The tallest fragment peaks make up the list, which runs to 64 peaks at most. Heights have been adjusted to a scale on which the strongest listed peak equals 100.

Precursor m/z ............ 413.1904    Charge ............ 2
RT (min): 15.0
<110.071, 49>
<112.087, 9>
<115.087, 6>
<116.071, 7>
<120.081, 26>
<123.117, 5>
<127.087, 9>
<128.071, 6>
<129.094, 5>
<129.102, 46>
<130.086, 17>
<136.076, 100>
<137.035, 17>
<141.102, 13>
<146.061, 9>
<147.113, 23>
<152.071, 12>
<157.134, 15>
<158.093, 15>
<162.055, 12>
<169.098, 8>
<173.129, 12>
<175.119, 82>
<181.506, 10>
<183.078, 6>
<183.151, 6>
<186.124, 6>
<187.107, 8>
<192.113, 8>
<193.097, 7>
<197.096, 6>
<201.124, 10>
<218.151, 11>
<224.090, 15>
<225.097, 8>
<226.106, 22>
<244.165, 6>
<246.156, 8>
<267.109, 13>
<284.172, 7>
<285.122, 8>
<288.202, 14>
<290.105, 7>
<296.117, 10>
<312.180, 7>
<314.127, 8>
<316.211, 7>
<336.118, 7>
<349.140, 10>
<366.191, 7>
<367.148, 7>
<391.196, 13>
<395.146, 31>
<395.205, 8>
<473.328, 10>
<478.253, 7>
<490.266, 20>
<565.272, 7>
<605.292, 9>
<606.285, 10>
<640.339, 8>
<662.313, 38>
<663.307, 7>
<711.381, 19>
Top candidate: YGDVTDR (confidence 0.98)
Calculated monoisotopic mass: 824.3664 Da
Precursor error: -0.2 ppm
Bonds covered: 5 of 6
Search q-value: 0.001
Organism: Drosophila melanogaster
Order taken from the database: T5-D6
Explained peaks: 136.08: immonium Y, 175.12: y1, 662.31: y6, 490.27: y4, 158.09: y1-NH3, 391.20: y3, 605.29: y5, 112.09: immonium R-NH3, 336.12: b3, 193.10: a2

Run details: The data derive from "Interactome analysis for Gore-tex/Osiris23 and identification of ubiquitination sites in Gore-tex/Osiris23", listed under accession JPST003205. Species sampled: Drosophila melanogaster. S2 cells transfected with HA- or Flag-tagged Gox; RIPA lysis; immunoprecipitation with antibody magnetic beads; digestion; nanoLC C18 with LTQ-Orbitrap Velos Pro (CID, experiment 1) or Orbitrap Eclipse with Aurora column (HCD, experiments 2-3), data-dependent. Conditions of this sample: strain: Schneider 2 (S2) cells; material: cultured cells; medium: Sf-900II serum-free medium. Protein cleavage by trypsin.